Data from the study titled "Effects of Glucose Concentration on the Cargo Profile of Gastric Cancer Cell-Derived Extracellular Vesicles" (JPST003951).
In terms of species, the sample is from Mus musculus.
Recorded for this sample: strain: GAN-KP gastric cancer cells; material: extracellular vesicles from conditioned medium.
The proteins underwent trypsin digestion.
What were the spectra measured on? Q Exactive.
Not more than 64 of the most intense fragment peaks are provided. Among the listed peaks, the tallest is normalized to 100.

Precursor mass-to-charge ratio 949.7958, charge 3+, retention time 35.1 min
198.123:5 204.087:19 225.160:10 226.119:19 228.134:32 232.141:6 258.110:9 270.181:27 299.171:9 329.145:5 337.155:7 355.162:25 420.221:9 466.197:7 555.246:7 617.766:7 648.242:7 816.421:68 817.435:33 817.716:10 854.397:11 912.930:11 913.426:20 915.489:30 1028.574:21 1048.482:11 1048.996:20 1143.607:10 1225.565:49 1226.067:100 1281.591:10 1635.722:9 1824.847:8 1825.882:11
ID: VAVQPQEAEAGPC(cam)ETHDLVGPELTSGR - highly likely, 90%
Modifications: carbamidomethylation on C13
Calculated mass: 2846.3505 Da
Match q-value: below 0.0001
Taxon: Mus musculus
Precursor neutral mass: 2846.366 Da
Stretches of unproven order: V1-V3, P5-E7, A8-A10, G11-H16, G20-L23, T24-S25, G26-R27
Assignments: 232.141 y2, 420.221 y4, 816.421 y8, 915.489 y9, 1028.574 y10, 1143.607 y11, 1824.847 y17, 912.930 y17^2, 1048.482 y20^2, 1225.565 y23^2, 270.181 b3, 226.119 internal AGP, 258.110 internal EAG, 299.171 internal AVQ, 329.145 internal QEA, 355.162 internal PQE, 913.426 y17^2 isotope, 1226.067 y23^2 isotope